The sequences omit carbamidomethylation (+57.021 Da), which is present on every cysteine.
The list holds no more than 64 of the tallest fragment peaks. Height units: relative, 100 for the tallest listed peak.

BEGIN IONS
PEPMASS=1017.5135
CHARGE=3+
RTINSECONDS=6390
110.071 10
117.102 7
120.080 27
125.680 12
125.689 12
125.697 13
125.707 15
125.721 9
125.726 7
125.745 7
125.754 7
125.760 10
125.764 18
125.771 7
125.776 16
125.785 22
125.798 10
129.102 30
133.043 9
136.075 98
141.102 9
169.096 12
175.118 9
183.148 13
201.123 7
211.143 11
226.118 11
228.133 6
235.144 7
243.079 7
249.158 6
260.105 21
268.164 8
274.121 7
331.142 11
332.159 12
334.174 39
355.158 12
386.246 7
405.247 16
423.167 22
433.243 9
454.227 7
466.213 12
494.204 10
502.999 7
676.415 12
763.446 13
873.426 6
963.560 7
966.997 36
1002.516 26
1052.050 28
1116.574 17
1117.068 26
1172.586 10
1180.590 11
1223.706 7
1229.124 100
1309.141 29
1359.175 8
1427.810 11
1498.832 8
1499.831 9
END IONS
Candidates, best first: {"LGYVCPQEVAPMLQQFIRPWCTSLR selected as M+1": "strong"}
Modified residues: only the fixed ones | Calculated monoisotopic mass: 3048.5136 Da | Matched intensity: 59% | Bond coverage: 9 of 24 | Neutral mass: 3049.519 Da (M+1 peak) | Order not shown by the fragments: L1-Y3, P11-L24
Labelled peaks: immonium F at 120.08; immonium C(cam) at 133.04; immonium Y at 136.08; AP-CO internal at 141.10; AP internal at 169.10; y1 at 175.12; SL internal at 201.12; PQ internal at 226.12; VC internal at 260.11; VAP internal at 268.16; b3 at 334.17; PQE internal at 355.16; a4 at 405.25; YVC internal at 423.17; b4 at 433.24; PQEV internal at 454.23; y15(2+) at 967.00; y16(2+) at 1002.52; y17(2+) at 1052.05; y18(2+) at 1116.57; y18(2+) iso1 at 1117.07; y19(2+) at 1180.59; y20(2+) at 1229.12; y21(2+) at 1309.14

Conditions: The biological source of the sample is Homo sapiens. Sample conditions: material: Burkitt lymphoma cells; extract: phosphotyrosine enrichment; method: Q Exactive LC-MS/MS. Cleavage enzyme: trypsin. MS/MS fragmentation: HCD.